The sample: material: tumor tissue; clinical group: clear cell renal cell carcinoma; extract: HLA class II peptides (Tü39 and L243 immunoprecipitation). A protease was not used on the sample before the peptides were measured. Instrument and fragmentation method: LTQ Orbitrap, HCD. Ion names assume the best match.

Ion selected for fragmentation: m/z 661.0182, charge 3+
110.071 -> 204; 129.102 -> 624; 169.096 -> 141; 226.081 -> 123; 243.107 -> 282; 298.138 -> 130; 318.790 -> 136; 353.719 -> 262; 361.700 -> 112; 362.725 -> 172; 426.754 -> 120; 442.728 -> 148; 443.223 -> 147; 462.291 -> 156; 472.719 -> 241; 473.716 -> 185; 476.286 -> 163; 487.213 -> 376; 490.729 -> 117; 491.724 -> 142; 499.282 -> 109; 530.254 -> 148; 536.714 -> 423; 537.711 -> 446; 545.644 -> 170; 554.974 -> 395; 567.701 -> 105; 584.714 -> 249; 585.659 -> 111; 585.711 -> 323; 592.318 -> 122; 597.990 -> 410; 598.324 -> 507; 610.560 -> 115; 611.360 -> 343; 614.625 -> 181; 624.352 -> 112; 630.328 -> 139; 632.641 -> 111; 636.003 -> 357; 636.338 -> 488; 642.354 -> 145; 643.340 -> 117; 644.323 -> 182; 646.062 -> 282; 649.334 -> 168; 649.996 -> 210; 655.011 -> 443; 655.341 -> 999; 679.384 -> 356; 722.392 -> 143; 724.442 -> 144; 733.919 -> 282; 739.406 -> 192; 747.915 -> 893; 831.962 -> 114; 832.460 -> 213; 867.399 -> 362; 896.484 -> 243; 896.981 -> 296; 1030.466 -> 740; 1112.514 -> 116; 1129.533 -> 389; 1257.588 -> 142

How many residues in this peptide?
Length: 17 residues.

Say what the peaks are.
| m/z | ion |
|---|---|
| 487.21 | y5 |
| 867.40 | y8 +SRH |
| 1030.47 | y9 +Y |
| 1129.53 | y10 +V |
| 1257.59 | y11 +Q |
| 611.36 | b5 |
| 724.44 | b6 +I |
| 362.73 | b6 2+ |
| 426.75 | b7 2+ +Q |
| 476.29 | b8 2+ +V |
| 679.38 | b11 2+ +YSR |
| 747.92 | b12 2+ +H |
| 831.96 | b14 2+ +PA |
| 896.48 | b15 2+ +E |
| 1112.51 | y10-NH3 |
| 353.72 | b6-H2O 2+ |
| 739.41 | b12-NH3 2+ |
| 655.01 | parent-H2O 3+ |
| 655.34 | parent-NH3 3+ |
| 169.10 | int PA |
| 298.14 | int PAE |
| 110.07 | imm. H |
| 832.46 | b14 2+ M+1 |
| 896.98 | b15 2+ M+1 |

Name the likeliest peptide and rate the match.
QRTPKIQVYSRHPAENG [firm]